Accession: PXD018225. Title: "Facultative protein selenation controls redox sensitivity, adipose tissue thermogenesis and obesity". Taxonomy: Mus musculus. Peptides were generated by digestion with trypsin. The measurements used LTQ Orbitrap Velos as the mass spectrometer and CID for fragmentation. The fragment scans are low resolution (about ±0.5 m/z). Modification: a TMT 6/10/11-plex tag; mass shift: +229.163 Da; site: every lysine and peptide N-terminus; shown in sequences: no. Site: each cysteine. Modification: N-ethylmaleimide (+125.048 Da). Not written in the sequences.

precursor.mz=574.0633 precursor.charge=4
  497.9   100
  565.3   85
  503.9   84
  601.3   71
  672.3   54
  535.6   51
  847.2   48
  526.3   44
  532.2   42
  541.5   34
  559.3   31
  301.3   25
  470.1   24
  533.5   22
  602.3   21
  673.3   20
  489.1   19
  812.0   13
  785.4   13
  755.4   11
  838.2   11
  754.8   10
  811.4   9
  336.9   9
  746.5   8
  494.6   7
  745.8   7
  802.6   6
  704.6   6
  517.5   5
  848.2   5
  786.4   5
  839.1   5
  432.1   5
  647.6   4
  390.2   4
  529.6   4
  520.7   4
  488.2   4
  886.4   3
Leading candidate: KNNIHCNTIAPNAGSR
Conf.: secure, 99%
Mods: only the fixed ones
Molecular formula: C91[13C]8H163N29[15N]2O29S
Theoretical neutral mass: 2292.2163 Da
Error: +3.4 ppm
Share of listed intensity explained: 58%
Source protein: Peroxisomal multifunctional enzyme type 2 (Hsd17b4, P51660)
Residues: 184-199
Marked peaks:
336.9  y7++
390.2  y4
503.9  b8+++
533.5  b5++
541.5  b9+++
559.3  a1
565.3  b10+++
601.3  y6
602.3  y6 isotope
647.6  b6++
672.3  y7
673.3  y7 isotope
704.6  b7++
754.8  b8++
785.4  y8
786.4  y8 isotope
811.4  b9++
838.2  b10-H2O++
847.2  b10++
886.4  y9